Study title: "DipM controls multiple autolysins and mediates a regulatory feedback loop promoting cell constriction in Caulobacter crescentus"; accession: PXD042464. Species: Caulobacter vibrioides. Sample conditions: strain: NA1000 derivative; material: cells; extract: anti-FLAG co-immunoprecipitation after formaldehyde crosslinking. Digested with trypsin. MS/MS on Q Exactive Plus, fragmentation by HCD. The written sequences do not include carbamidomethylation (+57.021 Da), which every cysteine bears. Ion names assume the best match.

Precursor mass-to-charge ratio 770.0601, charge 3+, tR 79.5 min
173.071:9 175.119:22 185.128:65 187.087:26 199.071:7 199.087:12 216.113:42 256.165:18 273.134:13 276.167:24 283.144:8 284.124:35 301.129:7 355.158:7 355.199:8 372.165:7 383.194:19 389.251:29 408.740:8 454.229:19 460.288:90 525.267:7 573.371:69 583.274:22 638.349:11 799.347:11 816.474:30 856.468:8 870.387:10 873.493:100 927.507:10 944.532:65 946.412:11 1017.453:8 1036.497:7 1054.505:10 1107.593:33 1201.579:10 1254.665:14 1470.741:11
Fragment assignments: no ion series assigned
Peptide: no reliable match
Observed mass: 2307.158 Da